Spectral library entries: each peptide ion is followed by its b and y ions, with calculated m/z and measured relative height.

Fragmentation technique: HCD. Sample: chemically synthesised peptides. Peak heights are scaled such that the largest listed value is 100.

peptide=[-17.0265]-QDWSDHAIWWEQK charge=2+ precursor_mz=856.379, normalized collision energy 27
147.1128/28 "y1"
275.1714/51 "y2"
404.2140/30 "y3"
413.1456/12 "b3"
549.2800/37 "y8++"
590.2933/48 "y4"
650.3094/15 "y10++"
743.3491/48 "y11++"
752.2634/40 "b6"
776.3726/66 "y5"
823.3005/60 "b7"
889.4567/39 "y6"
936.3846/100 "b8"
960.4938/39 "y7"
1122.4640/50 "b9"
1308.5432/33 "b10"
1437.5858/32 "b11"
1565.6444/12 "b12"

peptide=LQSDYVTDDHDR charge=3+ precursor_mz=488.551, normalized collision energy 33
175.1190/25 "y1"
214.1060/4 "y3++"
242.1499/25 "b2"
271.6195/7 "y4++"
290.1459/9 "y2"
329.1330/5 "y5++"
329.1819/2 "b3"
379.6568/25 "y6++"
427.2048/39 "y3"
429.1910/19 "y7++"
444.2089/2 "b4"
510.7227/14 "y8++"
542.2318/26 "y4"
568.2361/5 "y9++"
607.2722/2 "b5"
611.7522/13 "y10++"
657.2587/31 "y5"
758.3064/100 "y6"
857.3748/31 "y7"
1020.4381/8 "y8"
1135.4651/2 "y9"

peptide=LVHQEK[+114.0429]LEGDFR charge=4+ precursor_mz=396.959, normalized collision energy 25
161.5973/1 "y2++"
175.1190/11 "y1"
175.6130/2 "b3++"
213.1598/5 "b2"
219.1108/3 "y3++"
239.6423/1 "b4++"
247.6215/3 "y4++"
283.8241/3 "b6+++"
304.1635/3 "b5++"
321.5188/1 "b7+++"
322.1874/100 "y2"
350.2187/11 "b3"
364.5330/3 "b8+++"
368.6848/11 "y6++"
421.8824/1 "b10+++"
425.2325/16 "b6++"
437.2143/20 "y3"
458.2250/6 "y10+++"
478.2773/3 "b4"
481.7745/3 "b7++"
489.7538/11 "y7++"
491.2478/27 "y11+++"
494.2358/86 "y4"
546.2958/2 "b8++"
554.2751/1 "y8++"
607.3198/8 "b5"
618.3044/2 "y9++"
623.2784/48 "y5"
686.8339/1 "y10++"
736.3624/17 "y6"
849.4577/4 "b6"

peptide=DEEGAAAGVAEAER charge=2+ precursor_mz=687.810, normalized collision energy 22
175.1190/5 "y1"
245.0768/35 "b2"
374.1194/19 "b3"
375.1987/9 "y3"
431.1409/15 "b4"
502.1780/38 "b5"
504.2412/19 "y4"
565.7755/16 "y12++"
573.2151/33 "b6"
575.2784/58 "y5"
644.2522/27 "b7"
674.3468/16 "y6"
701.2737/11 "b8"
731.3682/100 "y7"
800.3421/13 "b9"
802.4053/86 "y8"
871.3792/5 "b10"
873.4424/75 "y9"
944.4796/13 "y10"
1001.5010/28 "y11"
1130.5437/12 "y12"

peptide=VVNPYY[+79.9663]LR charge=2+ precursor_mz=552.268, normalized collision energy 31
175.1190/5 "y1"
199.1441/37 "b2"
288.2030/5 "y2"
313.1870/12 "b3"
347.6516/3 "y4++"
396.1780/50 "y5++"
453.1995/9 "y6++"
531.2327/17 "y3"
694.2960/14 "y4"
791.3488/100 "y5"
905.3917/51 "y6"
1004.4601/3 "y7"

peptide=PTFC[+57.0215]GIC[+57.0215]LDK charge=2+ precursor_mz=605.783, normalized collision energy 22
147.1128/13 "y1"
199.1077/53 "b2"
262.1397/13 "y2"
346.1761/7 "b3"
375.2238/7 "y3"
506.2068/13 "b4"
506.7332/13 "y8++"
535.2545/20 "y4"
557.2570/13 "y9++"
676.3123/13 "b6"
705.3600/33 "y6"
865.3906/40 "y7"
1012.4590/100 "y8"
1064.4540/20 "b9"
1113.5067/40 "y9"